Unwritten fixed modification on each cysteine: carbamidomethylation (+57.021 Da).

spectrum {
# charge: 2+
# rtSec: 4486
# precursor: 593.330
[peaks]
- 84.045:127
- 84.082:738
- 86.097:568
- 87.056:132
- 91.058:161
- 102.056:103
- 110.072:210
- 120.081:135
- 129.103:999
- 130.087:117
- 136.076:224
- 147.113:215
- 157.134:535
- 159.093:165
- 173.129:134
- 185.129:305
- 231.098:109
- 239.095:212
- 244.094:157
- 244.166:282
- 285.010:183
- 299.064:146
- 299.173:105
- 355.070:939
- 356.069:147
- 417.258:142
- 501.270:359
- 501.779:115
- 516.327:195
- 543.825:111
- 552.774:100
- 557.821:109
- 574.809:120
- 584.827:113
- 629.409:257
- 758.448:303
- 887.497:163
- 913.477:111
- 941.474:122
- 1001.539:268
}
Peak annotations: immonium E-H2O at 84.045; immonium K-NH3 at 84.082; immonium L/I at 86.097; immonium N at 87.056; immonium E at 102.056; y1-H2O+ at 129.103; y1-NH3+ at 130.087; y1+ at 147.113; a2+ at 157.134; b2+ at 185.129; b3+ at 299.173; y3+ at 417.258; y8++ at 501.270; y4+ at 516.327; y9++ at 557.821; precursor-NH3++ at 584.827; y5+ at 629.409; y6+ at 758.448; y7+ at 887.497; y8+ at 1001.539
Top candidate: ALNEEIVNRK (high, 90%)
Molecular formula: C50H88N16O17
Matched intensity: 60%
Bonds covered: 8 of 9
Source protein: Microtubule-actin cross-linking factor 1, isoforms 6/7 (MACF1, O94854)
Protein positions: 1625-1634
Taxon: Homo sapiens
Order not shown by the fragments: N8-R9

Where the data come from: Species of origin: Homo sapiens. Sample conditions: material: glioblastoma cell line cells. The spectra were recorded with HCD fragmentation.